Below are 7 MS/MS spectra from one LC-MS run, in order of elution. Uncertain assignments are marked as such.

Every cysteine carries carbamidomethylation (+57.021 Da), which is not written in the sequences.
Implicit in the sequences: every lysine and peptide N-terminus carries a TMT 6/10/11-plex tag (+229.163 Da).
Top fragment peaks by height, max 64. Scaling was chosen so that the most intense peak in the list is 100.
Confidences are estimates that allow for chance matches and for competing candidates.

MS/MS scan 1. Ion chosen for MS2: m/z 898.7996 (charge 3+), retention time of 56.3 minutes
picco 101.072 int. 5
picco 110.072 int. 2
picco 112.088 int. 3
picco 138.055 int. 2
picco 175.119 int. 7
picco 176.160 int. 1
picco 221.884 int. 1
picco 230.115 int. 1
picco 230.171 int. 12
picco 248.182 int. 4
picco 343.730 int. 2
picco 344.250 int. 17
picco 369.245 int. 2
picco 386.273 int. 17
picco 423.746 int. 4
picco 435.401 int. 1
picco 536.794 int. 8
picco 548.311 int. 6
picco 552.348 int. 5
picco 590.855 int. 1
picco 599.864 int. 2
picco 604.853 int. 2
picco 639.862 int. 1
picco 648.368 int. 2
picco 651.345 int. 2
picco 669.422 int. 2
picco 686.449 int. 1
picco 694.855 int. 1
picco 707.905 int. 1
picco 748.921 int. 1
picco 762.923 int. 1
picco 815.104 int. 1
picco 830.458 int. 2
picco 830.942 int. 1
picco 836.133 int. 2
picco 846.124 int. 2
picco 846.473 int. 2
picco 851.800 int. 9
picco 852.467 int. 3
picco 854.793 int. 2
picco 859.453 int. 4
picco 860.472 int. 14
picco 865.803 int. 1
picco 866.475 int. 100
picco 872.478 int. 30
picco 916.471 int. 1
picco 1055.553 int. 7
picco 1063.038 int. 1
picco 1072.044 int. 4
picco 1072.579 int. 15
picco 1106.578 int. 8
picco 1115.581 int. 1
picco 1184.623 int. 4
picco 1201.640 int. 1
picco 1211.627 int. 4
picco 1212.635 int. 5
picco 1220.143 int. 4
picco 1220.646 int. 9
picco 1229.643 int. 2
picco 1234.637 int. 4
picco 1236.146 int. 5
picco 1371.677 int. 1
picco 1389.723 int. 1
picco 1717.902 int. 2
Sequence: RPS[+79.9663]VTQGTGLSTQPECGPKR
Probability: 35%
Lower-ranked matches: RPSVT[+79.9663]QGTGLSTQPECGPKR, 30%; RPSVTQGT[+79.9663]GLSTQPECGPKR, 25%
Same sequence; the site is what is uncertain.
Species: Mus musculus
Marked peaks for the leading candidate: y1 175.119; y4 686.449; y4(2+) 343.730; y5(2+) 423.746; y7 1072.579; y7(2+) 536.794; y9(2+) 651.345; b1 386.273; y4-NH3 669.422; y7-NH3 1055.553; b3-H3PO4 552.348; b9-H3PO4(2+) 548.311; b10-H3PO4(2+) 604.853; b11-H3PO4(2+) 648.368; b13-H3PO4(2+) 762.923; immonium Q 101.072; immonium R-NH3 112.088; whole tag 230.171

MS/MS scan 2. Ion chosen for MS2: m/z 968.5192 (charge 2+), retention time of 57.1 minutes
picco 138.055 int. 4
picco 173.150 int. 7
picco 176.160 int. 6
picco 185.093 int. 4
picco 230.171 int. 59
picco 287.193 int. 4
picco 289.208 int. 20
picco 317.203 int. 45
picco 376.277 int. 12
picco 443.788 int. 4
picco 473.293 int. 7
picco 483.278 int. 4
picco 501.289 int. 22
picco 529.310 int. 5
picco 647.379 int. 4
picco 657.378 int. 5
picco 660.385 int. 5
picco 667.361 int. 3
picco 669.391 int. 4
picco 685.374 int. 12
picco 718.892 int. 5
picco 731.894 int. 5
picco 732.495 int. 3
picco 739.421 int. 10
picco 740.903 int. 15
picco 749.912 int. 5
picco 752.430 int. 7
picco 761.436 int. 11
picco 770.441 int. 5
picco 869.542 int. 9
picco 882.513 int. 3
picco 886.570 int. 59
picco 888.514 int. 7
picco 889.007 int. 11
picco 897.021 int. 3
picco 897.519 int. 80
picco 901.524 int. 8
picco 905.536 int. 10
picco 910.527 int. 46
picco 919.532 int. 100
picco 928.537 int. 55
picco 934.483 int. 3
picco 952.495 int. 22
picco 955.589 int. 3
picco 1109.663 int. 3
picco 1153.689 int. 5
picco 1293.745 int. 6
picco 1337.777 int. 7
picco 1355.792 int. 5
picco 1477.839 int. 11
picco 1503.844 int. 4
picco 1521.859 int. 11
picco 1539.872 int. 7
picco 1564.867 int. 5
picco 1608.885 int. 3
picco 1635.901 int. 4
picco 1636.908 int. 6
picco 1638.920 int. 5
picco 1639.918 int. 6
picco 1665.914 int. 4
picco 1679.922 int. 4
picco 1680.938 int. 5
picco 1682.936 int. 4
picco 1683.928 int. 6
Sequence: SPSPSPTS[+79.9663]PGSLRK
Probability: 95%
Lower-ranked matches: none in contention
PTMs: phosphorylation on S8; Monoisotopic mass: 1935.0232 Da; Error: +0.3 ppm; Explained intensity: 52%; Species: Mus musculus
Marked peaks: y1 376.277; y4 732.495; y6 886.570; b1 317.203; b3 501.289; b5 685.374; y6-NH3 869.542; y7-H3PO4 955.589; y9-H3PO4 1153.689; y11-H3PO4 1337.777; y11-H3PO4(2+) 669.391; y13-H3PO4 1521.859; y13-H3PO4(2+) 761.436; b3-H2O 483.278; b5-H2O 667.361; b8-H3PO4 952.495; b13-H3PO4(2+) 731.894; a1 289.208; a3 473.293; a5 657.378; precursor-H3PO4(2+) 919.532; PS internal 185.093; whole tag 230.171

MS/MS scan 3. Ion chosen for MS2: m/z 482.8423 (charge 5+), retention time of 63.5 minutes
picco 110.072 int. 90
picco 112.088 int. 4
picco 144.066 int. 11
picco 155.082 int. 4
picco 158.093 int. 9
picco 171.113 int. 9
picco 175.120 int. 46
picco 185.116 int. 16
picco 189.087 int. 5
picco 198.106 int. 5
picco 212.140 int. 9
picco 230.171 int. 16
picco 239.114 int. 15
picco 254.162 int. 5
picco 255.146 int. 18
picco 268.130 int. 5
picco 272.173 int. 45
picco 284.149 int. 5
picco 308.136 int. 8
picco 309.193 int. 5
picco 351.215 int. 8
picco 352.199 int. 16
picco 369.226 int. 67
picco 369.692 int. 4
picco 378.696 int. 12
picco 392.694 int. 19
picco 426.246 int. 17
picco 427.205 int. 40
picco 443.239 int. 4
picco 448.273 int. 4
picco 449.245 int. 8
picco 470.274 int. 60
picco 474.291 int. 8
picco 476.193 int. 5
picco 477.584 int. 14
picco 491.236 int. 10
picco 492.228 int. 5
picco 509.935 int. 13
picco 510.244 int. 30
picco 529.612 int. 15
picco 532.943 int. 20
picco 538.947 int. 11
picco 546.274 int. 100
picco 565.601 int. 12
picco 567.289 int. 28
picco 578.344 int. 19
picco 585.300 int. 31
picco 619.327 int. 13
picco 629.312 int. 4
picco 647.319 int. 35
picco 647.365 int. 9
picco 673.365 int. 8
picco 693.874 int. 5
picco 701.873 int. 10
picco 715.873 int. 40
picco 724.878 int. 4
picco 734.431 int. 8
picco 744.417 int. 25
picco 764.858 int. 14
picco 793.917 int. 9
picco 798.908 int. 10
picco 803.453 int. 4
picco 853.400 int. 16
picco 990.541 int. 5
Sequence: SGGDTHS[+79.9663]PPRGLGPSIDTPPR
Probability: 99%
Lower-ranked matches: none in contention
PTMs: phosphorylation on S7; Monoisotopic mass: 2409.1641 Da; Error: +4.6 ppm; Explained intensity: 75%; Species: Mus musculus
Marked peaks: y1 175.120; y2 272.173; y3 369.226; y3(2+) 185.116; y4 470.274; y5 585.300; b4 546.274; b5 647.319; b6(2+) 392.694; b7(2+) 476.193; b12(3+) 491.236; b13(2+) 764.858; b13(3+) 510.244; y1-NH3 158.093; y2-H2O 254.162; y2-NH3 255.146; y3-H2O 351.215; y3-NH3 352.199; y5-H2O 567.289; y5-H2O(2+) 284.149; y13-NH3(2+) 673.365; b5-H2O 629.312; b7-H3PO4 853.400; b7-H3PO4(2+) 427.205; b13-H3PO4(2+) 715.873; a5 619.327; GP internal 155.082; GL internal 171.113; TH internal 239.114; PPRGLG internal 578.344; immonium H 110.072; immonium R-NH3 112.088; whole tag 230.171

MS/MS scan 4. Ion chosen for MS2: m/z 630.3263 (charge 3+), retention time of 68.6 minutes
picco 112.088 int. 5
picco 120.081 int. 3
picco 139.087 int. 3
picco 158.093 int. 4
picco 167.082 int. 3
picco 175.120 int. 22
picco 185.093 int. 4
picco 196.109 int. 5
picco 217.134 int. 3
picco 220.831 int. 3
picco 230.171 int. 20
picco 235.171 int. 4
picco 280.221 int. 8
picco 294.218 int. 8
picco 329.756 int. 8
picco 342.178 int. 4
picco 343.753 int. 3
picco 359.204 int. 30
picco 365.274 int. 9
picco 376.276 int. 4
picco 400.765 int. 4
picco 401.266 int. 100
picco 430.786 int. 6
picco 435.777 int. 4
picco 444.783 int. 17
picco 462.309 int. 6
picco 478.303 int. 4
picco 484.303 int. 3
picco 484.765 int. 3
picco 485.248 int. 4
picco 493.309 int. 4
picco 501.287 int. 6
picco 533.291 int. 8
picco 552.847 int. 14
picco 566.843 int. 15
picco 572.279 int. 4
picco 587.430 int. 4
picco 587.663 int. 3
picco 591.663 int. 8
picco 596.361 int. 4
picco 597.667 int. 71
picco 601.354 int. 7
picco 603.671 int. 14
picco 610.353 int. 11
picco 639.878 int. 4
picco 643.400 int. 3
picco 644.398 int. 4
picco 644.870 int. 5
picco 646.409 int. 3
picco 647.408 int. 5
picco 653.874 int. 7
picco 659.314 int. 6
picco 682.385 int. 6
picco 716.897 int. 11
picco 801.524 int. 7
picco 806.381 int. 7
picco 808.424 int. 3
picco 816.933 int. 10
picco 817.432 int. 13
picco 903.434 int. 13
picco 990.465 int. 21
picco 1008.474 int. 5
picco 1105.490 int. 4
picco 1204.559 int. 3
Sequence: KVDSPFSSGS[+79.9663]PSR
Probability: 95%
Lower-ranked matches: none in contention
PTMs: phosphorylation on S10; Monoisotopic mass: 1887.9497 Da; Error: +3.9 ppm; Explained intensity: 71%; Species: Mus musculus
Marked peaks: y1 175.120; y3 359.204; b1 587.430; b1(2+) 294.218; b2(2+) 343.753; b3 801.524; b3(2+) 401.266; b4(2+) 444.783; b5(2+) 493.309; b6(2+) 566.843; b7(2+) 610.353; b8(2+) 653.874; b9(2+) 682.385; y1-NH3 158.093; y3-NH3 342.178; y5-H3PO4 485.248; y6-H3PO4 572.279; y7-H3PO4 659.314; y8-H3PO4 806.381; y9-H3PO4 903.434; y10-H3PO4 990.465; y11-H3PO4 1105.490; y12-H3PO4 1204.559; b4-H2O(2+) 435.777; b5-H2O(2+) 484.303; b7-H2O(2+) 601.354; b8-H2O(2+) 644.870; b10-H3PO4(2+) 716.897; precursor-H3PO4(3+) 597.667; SP-H2O internal 167.082; SP internal 185.093; immonium R-NH3 112.088; immonium F 120.081; whole tag 230.171

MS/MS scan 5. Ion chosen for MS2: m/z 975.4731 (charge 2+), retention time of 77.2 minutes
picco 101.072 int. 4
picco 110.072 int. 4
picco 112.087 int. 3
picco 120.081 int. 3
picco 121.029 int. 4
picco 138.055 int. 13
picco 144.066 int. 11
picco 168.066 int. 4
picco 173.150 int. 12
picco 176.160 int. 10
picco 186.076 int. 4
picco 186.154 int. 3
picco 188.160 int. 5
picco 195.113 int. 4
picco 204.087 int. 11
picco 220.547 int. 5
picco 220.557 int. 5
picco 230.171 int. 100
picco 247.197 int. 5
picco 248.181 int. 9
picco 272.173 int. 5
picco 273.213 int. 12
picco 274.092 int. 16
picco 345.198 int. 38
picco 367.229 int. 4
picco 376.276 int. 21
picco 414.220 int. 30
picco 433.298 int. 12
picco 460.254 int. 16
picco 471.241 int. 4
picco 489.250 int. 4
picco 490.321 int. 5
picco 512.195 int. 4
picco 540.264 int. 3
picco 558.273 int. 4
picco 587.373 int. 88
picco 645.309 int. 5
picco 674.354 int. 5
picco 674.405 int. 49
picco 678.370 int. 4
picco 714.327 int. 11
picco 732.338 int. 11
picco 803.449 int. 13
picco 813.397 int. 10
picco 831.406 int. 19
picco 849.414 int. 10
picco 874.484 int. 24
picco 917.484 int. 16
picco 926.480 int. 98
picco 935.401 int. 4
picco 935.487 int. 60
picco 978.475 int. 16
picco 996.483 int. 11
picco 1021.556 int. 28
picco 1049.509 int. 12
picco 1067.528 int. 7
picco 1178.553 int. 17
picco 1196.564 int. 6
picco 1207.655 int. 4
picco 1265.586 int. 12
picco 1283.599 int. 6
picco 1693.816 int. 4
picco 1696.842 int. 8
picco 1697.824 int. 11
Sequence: DS[+79.9663]GSSSVFAESPGGK
Probability: 75%
Lower-ranked matches: DSGS[+79.9663]SSVFAESPGGK, 15%; DSGSS[+79.9663]SVFAESPGGK, 10%
Same sequence; the site is what is uncertain.
Species: Mus musculus
Marked peaks for the leading candidate: y1 376.276; y2 433.298; y3 490.321; y4 587.373; y5 674.405; y6 803.449; y7 874.484; y8 1021.556; y10 1207.655; b1 345.198; b2 512.195; b2-H3PO4 414.220; b3-H3PO4 471.241; b4-H3PO4 558.273; b5-H3PO4 645.309; b6-H3PO4 732.338; b7-H3PO4 831.406; b8-H3PO4 978.475; b9-H3PO4 1049.509; b10-H3PO4 1178.553; b11-H3PO4 1265.586; precursor-H3PO4(2+) 926.480; immonium F 120.081; whole tag 230.171

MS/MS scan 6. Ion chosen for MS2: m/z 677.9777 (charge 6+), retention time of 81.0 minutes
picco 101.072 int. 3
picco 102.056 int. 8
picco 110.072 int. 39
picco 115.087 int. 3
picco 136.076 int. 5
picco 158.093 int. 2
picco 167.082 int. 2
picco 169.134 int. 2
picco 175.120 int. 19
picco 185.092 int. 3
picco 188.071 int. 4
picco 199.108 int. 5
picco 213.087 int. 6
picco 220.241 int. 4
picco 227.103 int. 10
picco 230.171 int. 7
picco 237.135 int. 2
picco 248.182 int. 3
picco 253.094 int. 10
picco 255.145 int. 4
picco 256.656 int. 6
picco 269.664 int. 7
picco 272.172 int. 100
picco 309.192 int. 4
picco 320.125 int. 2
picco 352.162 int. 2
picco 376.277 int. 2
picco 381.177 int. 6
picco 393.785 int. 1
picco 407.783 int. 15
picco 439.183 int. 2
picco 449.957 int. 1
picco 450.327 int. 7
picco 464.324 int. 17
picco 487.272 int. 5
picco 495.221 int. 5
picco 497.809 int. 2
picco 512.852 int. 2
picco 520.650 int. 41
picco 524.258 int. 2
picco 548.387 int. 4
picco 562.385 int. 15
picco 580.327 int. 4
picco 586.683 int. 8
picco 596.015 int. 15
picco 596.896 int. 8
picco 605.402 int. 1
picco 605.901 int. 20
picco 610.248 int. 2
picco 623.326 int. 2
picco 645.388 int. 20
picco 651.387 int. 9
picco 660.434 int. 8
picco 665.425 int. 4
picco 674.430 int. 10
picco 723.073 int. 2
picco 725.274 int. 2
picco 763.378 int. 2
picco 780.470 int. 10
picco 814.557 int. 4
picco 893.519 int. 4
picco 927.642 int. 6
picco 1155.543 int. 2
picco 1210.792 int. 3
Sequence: KVQIPVSHPDPEPVS[+79.9663]DNEDDSY[+79.9663]DEEVHDPR
Probability: 40%
Lower-ranked matches: KVQIPVSHPDPEPVSDNEDDS[+79.9663]Y[+79.9663]DEEVHDPR, 30%; KVQIPVSHPDPEPVS[+79.9663]DNEDDS[+79.9663]YDEEVHDPR, 20%
Same sequence; the site is what is uncertain.
Species: Mus musculus
Marked peaks for the leading candidate: y1 175.120; y2 272.172; y4 524.258; y5 623.326; b3 814.557; b3(2+) 407.783; b4 927.642; b4(2+) 464.324; b5(2+) 512.852; b6(2+) 562.385; b7 1210.792; b7(2+) 605.901; b8(2+) 674.430; b8(3+) 449.957; b10(2+) 780.470; b10(3+) 520.650; b12(2+) 893.519; b12(3+) 596.015; y1-NH3 158.093; y2-NH3 255.145; b7-H2O(2+) 596.896; b8-H2O(2+) 665.425; PD-CO internal 185.092; PE-CO internal 199.108; PD internal 213.087; PE internal 227.103; VH internal 237.135; HD internal 253.094; VHD internal 352.162; PDPE internal 439.183; EEVH internal 495.221; immonium Q 101.072; immonium E 102.056; immonium H 110.072; immonium Y 136.076; whole tag 230.171

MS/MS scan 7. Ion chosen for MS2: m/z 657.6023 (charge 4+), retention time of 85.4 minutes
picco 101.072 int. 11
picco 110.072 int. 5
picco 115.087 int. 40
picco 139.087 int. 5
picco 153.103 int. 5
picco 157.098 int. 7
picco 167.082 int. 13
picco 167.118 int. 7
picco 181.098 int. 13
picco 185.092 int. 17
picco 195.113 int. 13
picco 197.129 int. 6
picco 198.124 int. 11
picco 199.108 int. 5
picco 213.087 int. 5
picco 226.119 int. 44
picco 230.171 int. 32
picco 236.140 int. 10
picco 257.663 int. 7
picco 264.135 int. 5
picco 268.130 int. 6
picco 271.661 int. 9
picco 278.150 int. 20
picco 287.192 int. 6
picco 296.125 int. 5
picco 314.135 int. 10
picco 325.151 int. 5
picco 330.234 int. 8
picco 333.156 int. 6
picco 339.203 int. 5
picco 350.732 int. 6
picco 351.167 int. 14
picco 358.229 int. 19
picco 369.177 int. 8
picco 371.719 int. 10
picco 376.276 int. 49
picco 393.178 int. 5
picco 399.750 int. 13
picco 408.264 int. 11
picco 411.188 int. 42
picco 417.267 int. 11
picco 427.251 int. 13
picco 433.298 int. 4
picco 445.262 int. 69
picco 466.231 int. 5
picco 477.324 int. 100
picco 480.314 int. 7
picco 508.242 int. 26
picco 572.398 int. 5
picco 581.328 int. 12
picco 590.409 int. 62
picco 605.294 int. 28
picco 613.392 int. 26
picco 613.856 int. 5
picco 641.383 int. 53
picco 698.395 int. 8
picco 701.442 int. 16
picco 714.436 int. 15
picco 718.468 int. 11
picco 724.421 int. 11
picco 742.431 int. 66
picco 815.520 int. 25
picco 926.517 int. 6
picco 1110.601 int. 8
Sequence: GASPVTPSTT[+79.9663]PPPPTDPQLTK
Probability: 65%
Lower-ranked matches: GASPVTPST[+79.9663]TPPPPTDPQLTK, 20%; GASPVTPSTTPPPPT[+79.9663]DPQLTK, 10%
Same sequence; the site is what is uncertain.
Species: Mus musculus
Marked peaks for the leading candidate: y1 376.276; y2 477.324; y3 590.409; y4 718.468; y5 815.520; y5(2+) 408.264; b1 287.192; b2 358.229; b3 445.262; b5 641.383; b6 742.431; b8 926.517; y3-H2O 572.398; y4-NH3 701.442; y4-H2O(2+) 350.732; y5-NH3(2+) 399.750; b3-H2O 427.251; b6-H2O 724.421; b10-H3PO4 1110.601; a2 330.234; a3 417.267; a5 613.392; a6 714.436; SP-CO internal 157.098; SP-H2O internal 167.082; PP-CO internal 167.118; TP-H2O internal 181.098; SP internal 185.092; PP internal 195.113; PV internal 197.129; PQ-CO internal 198.124; TP internal 199.108; DP internal 213.087; PQ internal 226.119; PTD-H2O internal 296.125; PTD internal 314.135; PQL internal 339.203; PPTD internal 411.188; PPPTD internal 508.242; PPPPTD internal 605.294; immonium Q 101.072; whole tag 230.171

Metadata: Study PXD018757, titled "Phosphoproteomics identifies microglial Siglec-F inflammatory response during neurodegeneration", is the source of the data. The sample was prepared from Mus musculus. Phosphoproteomics of mouse models of neurodegeneration (CK-p25, 5XFAD, Tau P301S) in hippocampus and cortex, compared with wild-type or control mice. TMT-multiplexed peptides were enriched for phosphotyrosine, MAPK/CDK substrate motifs or global phosphopeptides. The sample: method: TMT labelled, phosphopeptide enrichment, LC-MS/MS. Protease for the digest: trypsin. Fragmentation: HCD.